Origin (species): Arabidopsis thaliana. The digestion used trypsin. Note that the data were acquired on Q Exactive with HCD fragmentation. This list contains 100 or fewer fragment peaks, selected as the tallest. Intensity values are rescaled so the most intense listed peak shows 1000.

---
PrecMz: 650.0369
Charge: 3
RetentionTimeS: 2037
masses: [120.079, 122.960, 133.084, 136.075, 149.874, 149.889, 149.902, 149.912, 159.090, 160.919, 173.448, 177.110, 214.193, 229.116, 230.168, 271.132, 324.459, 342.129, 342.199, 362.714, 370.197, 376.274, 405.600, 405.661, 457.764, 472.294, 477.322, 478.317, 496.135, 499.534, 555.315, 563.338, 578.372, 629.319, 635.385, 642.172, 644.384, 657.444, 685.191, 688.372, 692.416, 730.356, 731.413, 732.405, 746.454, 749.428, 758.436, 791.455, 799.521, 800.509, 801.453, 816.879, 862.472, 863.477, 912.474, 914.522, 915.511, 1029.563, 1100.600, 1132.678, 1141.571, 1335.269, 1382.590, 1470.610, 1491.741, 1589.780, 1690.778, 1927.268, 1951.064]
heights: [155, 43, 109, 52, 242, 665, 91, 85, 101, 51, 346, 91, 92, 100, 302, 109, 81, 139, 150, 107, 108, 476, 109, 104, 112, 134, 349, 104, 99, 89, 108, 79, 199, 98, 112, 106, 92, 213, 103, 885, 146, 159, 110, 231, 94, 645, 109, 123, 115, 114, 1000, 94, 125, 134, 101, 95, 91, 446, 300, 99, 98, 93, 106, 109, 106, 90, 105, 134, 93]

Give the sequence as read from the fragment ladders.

The precursor's neutral mass is 1947.089 Da, given m/z 650.0369 and charge 3+.

Starting from water plus a proton (19.018), the y series reads from the C-terminus:
y1 376.274: +357.256 = K(+229.16)
y2 477.322: +101.048 = T
y3 578.372: +101.050 = T
y4 692.416: +114.044 = N
y5 749.428: +57.012 = G
From the last y ion up to MH+: 1198.67 = a stretch that the mass alone does not identify

b ions in order from the N-terminus, measured from a proton (1.007):
b2 472.294: +471.287 = a gap that could be E + L/I, after taking off the terminal +229.16
b4 688.372: +216.078 = a gap that could be D + T, or E + S
b5 801.453: +113.081 = L/I
b6 914.522: +113.069 = L/I
b7 1029.563: +115.041 = D
b8 1100.600: +71.037 = A

Given the precursor mass, the b ion at 1100.600 and the y ion at 749.428 break bonds that are 99.08 apart: V

Combined: <471.287><216.078>LLDAVGNTTK[TMT6plex]. These steps give only the mass of each gap. Mass does not tell L from I, so L stands for either.

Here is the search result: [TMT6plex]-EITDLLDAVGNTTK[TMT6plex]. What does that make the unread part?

Gap 471.287 -> [TMT6plex]-EI (471.290)
Gap 216.078 -> TD (216.075)
The peptide's calculated mass is 1947.093 Da.

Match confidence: 0.99
Annotation:
* 376.274 = y1
* 477.322 = y2
* 578.372 = y3
* 692.416 = y4
* 749.428 = y5
* 472.294 = b2
* 688.372 = b4
* 801.453 = b5
* 914.522 = b6
* 1029.563 = b7
* 1100.600 = b8
* 731.413 = y5-18
* 732.405 = y5-17
* 229.116 = int DL
* 342.199 = int DLL
* 230.168 = cleaved tag